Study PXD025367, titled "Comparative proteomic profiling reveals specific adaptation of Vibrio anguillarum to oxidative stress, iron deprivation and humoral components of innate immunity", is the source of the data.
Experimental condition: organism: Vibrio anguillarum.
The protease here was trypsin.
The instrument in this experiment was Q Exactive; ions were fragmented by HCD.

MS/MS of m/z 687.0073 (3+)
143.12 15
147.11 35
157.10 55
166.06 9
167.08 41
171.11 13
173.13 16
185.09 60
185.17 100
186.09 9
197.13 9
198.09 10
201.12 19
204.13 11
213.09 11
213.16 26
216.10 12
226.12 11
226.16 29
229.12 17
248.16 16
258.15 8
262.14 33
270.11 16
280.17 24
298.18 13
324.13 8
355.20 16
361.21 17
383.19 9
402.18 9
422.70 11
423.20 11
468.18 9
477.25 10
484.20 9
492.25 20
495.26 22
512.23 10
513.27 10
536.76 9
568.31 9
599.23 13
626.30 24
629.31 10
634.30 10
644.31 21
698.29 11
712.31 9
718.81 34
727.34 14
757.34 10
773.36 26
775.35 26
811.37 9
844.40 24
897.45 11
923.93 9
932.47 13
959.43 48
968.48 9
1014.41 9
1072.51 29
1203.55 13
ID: LVPSLGGTMMLDASGHMVDK 99%
PTMs: none
Theoretical neutral mass: 2057.9948 Da
Mass error: +2.6 ppm
Bond coverage: 12 of 19
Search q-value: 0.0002
Measured neutral mass: 2058.000 Da
What each peak is: y1 at 147.11, a2 at 185.17, internal GGT-H2O at 198.09, b2 at 213.16, internal GGT at 216.10, internal SLG at 258.15, y2 at 262.14, internal PSL-H2O at 280.17, internal PSL at 298.18, internal PSLG at 355.20, y3 at 361.21, y8++ at 422.70, y8++ isotope at 423.20, y4 at 492.25, internal PSLGGT at 513.27, y10++ at 536.76, y5 at 629.31, y7 at 773.36, y15++ at 775.35, y8 at 844.40, y18++ at 923.93, y9 at 959.43, y10 at 1072.51, y11 at 1203.55